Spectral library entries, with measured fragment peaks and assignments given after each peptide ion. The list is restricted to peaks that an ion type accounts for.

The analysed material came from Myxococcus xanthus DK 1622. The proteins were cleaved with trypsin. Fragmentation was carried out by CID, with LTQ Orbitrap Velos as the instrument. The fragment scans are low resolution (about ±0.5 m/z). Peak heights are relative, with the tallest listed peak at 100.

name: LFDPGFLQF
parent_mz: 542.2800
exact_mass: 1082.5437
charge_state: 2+
# mz	I (%)	Annotation
166.2	6	y1
261.2	9	b2
294.3	5	y2
376.2	30	b3
407.3	53	y3
677.6	100	b6
678.7	7	b6 isotope
690.4	7	y6-H2O
708.5	47	y6
709.4	7	y6 isotope
918.5	29	b8
P(correct): 98%

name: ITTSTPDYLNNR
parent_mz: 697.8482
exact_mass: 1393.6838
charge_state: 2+
# mz	I (%)	Annotation
298.2	5	b3-H2O
486.3	16	b5-H2O
488.0	9	y8-H2O++
504.3	8	b5
516.6	9	y4
582.0	12	y10-H2O++
590.9	10	y10++
679.5	33	y5
891.5	100	y7
892.5	30	y7 isotope
992.6	12	y8 or b9
1079.6	6	y9
1180.7	10	y10
1181.6	6	y10 isotope
P(correct): 99%

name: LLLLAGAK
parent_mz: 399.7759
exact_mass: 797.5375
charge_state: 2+
# mz	I (%)	Annotation
199.1	27	a2
227.2	32	b2
340.2	6	b3
346.3	4	y4
453.5	2	b4
459.3	10	y5
572.4	100	y6
573.4	16	y6 isotope
685.5	4	y7
P(correct): 99%